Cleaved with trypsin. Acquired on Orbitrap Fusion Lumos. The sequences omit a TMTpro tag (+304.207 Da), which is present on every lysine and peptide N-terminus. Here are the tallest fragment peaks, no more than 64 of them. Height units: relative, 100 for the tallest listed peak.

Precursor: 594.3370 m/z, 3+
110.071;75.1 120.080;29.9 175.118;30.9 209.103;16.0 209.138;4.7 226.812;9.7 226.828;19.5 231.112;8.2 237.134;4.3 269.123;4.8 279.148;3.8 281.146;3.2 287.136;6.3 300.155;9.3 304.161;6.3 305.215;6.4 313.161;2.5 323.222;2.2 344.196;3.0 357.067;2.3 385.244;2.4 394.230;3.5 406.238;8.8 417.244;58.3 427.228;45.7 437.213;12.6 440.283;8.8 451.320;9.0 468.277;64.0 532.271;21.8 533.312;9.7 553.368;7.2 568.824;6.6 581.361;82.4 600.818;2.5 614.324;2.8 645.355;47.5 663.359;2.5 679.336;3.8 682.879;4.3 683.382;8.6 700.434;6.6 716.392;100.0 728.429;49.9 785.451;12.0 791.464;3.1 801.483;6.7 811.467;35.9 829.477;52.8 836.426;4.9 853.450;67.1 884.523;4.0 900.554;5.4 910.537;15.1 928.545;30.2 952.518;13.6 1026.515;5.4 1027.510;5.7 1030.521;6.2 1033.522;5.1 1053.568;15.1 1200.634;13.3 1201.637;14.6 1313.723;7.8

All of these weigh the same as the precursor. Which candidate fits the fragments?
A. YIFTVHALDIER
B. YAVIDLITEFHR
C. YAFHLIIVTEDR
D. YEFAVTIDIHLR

A, peptide YIFTVHALDIER. Matching the b and y ions to the spectrum gives 20 for A, 4 for B, 3 for C and 3 for D.

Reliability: firm
Fragment matches:
110.07 imm. H
120.08 imm. F
175.12 y1
209.10 internal-HA
209.14 internal-VH-CO
237.13 internal-VH
287.14 y2-NH3
300.16 internal-ALD
304.16 y2
305.22 tag ion
417.24 y3
427.23 y7 2+
437.21 internal-HALD
440.28 a1
468.28 b1
532.27 y4
553.37 a2
568.82 b7 2+
581.36 b2
600.82 y10 2+
645.36 y5
682.88 b9 2+
700.43 a3
716.39 y6
728.43 b3
801.48 a4
811.47 b4-H2O
829.48 b4
836.43 y7-NH3
853.45 y7
900.55 a5
910.54 b5-H2O
928.55 b5
952.52 y8
1053.57 y9
1200.63 y10
1201.64 y10 13C
1313.72 y11